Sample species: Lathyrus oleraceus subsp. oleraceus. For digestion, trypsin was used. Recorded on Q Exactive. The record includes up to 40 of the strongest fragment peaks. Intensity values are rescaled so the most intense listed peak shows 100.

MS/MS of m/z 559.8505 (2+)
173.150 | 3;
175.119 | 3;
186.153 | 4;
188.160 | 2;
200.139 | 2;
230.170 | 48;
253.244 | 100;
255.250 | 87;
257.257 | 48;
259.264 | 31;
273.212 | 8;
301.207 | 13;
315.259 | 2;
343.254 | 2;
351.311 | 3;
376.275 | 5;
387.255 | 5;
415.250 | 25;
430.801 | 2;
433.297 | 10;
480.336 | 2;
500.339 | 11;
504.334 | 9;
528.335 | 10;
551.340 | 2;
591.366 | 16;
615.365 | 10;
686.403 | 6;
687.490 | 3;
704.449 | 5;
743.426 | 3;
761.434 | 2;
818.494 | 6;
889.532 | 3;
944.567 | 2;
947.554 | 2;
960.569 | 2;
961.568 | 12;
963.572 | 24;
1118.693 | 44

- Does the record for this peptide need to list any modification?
  The answer is yes: a TMT 6/10/11-plex tag on the N-terminus and a TMT 6/10/11-plex tag on K7.

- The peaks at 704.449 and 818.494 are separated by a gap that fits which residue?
  Gap 114.045: asparagine (N), residue mass 114.043.

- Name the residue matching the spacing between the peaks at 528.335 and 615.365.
  Taking the difference yields 87.030, in agreement with serine (S), residue mass 87.032.

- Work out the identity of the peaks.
  230.170: cleaved tag | 273.212: a1 | 301.207: b1 | 376.275: y1 | 387.255: a2 | 415.250: b2 | 433.297: y2 | 500.339: a3 | 504.334: y3 | 528.335: b3 | 551.340: prec-17^2 | 591.366: y4 | 615.365: b4 | 686.403: b5 | 704.449: y5 | 743.426: b6 | 818.494: y6 | 1118.693: prec

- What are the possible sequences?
  [TMT6plex]-ANISAGK[TMT6plex]
Match confidence: almost certain, 99%

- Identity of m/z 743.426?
  The peak at m/z 743.426 is assigned to b6, which represents the first 6 residues (ANISAG), charge 1+.

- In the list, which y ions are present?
  y1, y2, y3, y4, y5 and y6.

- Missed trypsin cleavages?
  None were missed.